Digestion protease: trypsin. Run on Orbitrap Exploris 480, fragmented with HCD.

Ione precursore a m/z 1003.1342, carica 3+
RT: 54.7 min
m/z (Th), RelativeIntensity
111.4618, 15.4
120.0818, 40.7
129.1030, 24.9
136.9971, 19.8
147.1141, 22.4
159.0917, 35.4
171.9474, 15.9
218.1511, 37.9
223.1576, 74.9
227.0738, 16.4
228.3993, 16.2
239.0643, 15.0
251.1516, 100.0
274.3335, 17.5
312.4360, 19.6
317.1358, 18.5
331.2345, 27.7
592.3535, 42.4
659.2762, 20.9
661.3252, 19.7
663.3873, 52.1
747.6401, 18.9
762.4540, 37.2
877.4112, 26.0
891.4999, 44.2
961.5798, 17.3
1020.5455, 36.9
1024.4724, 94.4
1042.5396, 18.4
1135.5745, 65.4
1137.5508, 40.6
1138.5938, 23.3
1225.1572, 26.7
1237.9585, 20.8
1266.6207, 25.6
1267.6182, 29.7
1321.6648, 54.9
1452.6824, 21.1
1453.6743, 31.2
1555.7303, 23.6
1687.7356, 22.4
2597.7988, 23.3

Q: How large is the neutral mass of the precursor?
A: Mass (neutral) 3006.381 Da, computed as (m/z − 1.00728) × 3.

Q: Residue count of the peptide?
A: Its length is 26 residues.

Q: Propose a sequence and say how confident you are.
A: HIPLDEDGFLEDASM(ox)WDEEVANFLAK (confident)

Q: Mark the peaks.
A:
251.1516 → b(2)
1024.4724 → b(9)
223.1576 → a(2)
1135.5745 → y(10)
1321.6648 → y(11)
663.3873 → y(6)
891.4999 → y(8)
592.3535 → y(5)
120.0818 → F immonium
1137.5508 → b(10)
218.1511 → y(2)
762.4540 → y(7)
1020.5455 → y(9)
159.0917 → W immonium
1453.6743 → b(13) 13C
1267.6182 → b(11) 13C
331.2345 → y(3)
877.4112 → b(8)
1266.6207 → b(11)
129.1030 → y(1)-18
1555.7303 → y(13)
147.1141 → y(1)
1452.6824 → b(13)
661.3252 → y(11)(2+)